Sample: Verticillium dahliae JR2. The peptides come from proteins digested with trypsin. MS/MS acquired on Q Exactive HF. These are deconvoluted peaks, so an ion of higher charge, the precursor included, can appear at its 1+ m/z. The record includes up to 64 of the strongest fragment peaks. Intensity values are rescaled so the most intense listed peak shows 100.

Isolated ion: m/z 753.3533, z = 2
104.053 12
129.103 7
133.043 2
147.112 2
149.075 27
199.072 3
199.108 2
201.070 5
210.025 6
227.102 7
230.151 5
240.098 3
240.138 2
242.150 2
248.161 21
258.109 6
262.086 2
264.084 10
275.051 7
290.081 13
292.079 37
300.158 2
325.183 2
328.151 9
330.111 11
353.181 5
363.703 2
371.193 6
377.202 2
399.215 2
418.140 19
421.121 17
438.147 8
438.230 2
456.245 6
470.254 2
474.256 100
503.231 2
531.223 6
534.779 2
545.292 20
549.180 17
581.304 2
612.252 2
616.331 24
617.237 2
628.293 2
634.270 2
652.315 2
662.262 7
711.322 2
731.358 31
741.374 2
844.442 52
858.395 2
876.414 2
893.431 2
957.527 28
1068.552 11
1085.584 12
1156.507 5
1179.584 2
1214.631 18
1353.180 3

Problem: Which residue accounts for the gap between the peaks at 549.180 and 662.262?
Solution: The residue matching the gap of 113.082 is leucine or isoleucine (L/I), residue mass 113.084.

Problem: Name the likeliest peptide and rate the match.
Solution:
1. MC[+57.0215]EQILDAAPETK 99%

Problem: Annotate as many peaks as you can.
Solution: 474.26 [y(4)], 844.44 [y(8)], 292.08 [b(2)], 731.36 [y(7)], 957.53 [y(9)], 616.33 [y(6)], 248.16 [y(2)], 545.29 [y(5)], 418.14 [C[+57.0215]EQ internal], 1214.63 [y(11)], 421.12 [b(3)], 549.18 [b(4)], 290.08 [C[+57.0215]E internal], 104.05 [Imm-M], 1085.58 [y(10)], 1068.55 [y(10)-NH3], 264.08 [a(2)], 328.15 [PET internal], 662.26 [b(5)], 129.10 [y(1)-H2O], 227.10 [PE internal], 371.19 [EQI internal], 456.25 [y(4)-H2O], 258.11 [EQ internal], 531.22 [C[+57.0215]EQI internal], 353.18 [EQI-H2O internal], 230.15 [y(2)-H2O], 240.10 [EQ-H2O internal], 534.78 [y(10)-NH3++], 147.11 [y(1)], 300.16 [y(6)-NH3++], 262.09 [C[+57.0215]E-CO internal], 133.04 [Imm-C(cam)], 242.15 [QI internal], 634.27 [a(5)], 199.11 [PE-CO internal], 377.20 [y(3)]

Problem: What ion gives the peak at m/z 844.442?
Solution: Assignment for m/z 844.442: y(8), i.e. the last 8 residues (LDAAPETK), charge 1+.